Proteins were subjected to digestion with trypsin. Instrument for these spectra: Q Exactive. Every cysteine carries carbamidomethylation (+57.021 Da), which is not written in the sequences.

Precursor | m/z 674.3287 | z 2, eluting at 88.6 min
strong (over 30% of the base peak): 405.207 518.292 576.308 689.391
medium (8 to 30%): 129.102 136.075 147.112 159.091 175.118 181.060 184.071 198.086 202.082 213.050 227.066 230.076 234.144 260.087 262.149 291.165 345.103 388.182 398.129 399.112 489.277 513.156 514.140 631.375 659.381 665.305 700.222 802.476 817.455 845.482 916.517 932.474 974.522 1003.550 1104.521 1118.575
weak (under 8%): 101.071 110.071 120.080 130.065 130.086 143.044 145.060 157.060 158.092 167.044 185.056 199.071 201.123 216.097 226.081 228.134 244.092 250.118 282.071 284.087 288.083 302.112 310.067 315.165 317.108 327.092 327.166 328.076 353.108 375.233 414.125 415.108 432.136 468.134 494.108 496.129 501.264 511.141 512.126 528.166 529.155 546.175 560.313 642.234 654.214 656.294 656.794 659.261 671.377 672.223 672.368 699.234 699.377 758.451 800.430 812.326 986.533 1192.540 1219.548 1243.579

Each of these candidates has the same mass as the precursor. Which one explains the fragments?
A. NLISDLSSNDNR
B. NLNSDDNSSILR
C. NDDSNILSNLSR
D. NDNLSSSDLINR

C, i.e. NDDSNILSNLSR. Matched fragment ions of the b and y series: 2 for A, 4 for B, 15 for C and 3 for D.

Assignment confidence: very strong
Matched peaks: 175.118: y1, 262.149: y2, 375.233: y3, 489.277: y4, 576.308: y5, 689.391: y6, 802.476: y7, 916.517: y8, 1003.550: y9, 1118.575: y10, 230.076: b2, 345.103: b3, 432.136: b4, 546.175: b5, 659.261: b6, 158.092: y1-NH3, 671.377: y6-H2O, 672.368: y6-NH3, 213.050: b2-NH3, 327.092: b3-H2O, 328.076: b3-NH3, 414.125: b4-H2O, 415.108: b4-NH3, 528.166: b5-H2O, 529.155: b5-NH3, 642.234: b6-NH3, 202.082: a2, 317.108: a3, 201.123: int(LS), 228.134: int(NI), 315.165: int(SNI)